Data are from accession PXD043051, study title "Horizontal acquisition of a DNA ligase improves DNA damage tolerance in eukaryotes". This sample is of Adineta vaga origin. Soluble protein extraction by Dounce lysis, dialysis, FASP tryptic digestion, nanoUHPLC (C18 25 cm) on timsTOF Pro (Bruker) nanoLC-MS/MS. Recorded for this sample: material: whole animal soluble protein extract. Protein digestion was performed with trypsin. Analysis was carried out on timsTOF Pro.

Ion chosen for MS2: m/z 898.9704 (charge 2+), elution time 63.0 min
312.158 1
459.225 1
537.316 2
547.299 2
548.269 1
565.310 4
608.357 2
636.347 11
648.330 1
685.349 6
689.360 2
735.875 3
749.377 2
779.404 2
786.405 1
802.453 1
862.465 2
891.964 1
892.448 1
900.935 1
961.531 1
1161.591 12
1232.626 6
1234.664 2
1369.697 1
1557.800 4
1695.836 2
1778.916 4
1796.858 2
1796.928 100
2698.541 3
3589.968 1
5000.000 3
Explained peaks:
m/z 1796.928: prec+
m/z 1161.591: y10+
m/z 636.347: b6+
m/z 685.349: y12++
m/z 1232.626: y11+
m/z 565.310: b5+
m/z 735.875: y13++
m/z 689.360: y6+
m/z 547.299: b5-H2O+
m/z 608.357: a6+
m/z 537.316: a5+
m/z 1369.697: y12+
m/z 802.453: y7+
Rank 1: LNVTHAPDFLTGLQDR
Match confidence: 0.90
Formula: C79H125N23O25
Error: +2.5 ppm
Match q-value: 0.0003